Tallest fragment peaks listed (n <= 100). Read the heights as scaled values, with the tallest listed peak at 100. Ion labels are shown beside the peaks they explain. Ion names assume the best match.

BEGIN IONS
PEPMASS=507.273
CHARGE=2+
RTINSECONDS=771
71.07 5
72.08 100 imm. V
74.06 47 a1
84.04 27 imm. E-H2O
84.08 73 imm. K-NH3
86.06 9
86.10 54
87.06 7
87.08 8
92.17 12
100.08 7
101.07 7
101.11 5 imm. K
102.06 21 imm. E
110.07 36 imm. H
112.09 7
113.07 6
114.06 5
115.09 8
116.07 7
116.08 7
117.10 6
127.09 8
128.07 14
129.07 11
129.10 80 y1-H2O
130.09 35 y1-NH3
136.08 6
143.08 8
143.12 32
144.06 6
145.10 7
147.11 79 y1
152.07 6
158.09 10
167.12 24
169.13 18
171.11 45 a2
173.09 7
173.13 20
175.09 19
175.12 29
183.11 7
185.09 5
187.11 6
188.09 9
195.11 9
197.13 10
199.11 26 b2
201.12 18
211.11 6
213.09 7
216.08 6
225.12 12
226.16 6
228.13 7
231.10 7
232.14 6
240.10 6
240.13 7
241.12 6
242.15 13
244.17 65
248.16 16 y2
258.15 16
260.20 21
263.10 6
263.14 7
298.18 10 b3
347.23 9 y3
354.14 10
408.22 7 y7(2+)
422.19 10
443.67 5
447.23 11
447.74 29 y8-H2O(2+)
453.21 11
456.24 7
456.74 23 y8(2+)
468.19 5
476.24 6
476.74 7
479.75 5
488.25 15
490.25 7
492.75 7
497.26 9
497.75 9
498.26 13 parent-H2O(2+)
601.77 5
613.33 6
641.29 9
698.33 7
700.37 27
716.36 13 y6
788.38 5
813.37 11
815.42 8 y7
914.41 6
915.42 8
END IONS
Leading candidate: TPVSEH[+15.9949]VTK
Chance of being right: 45%

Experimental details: organism=Mus musculus. Conditions of this sample: material: brain tryptic digest; dose: 100 ng peptide injected. The proteins were cleaved with trypsin. Fragment spectra were generated by HCD and measured on Q Exactive.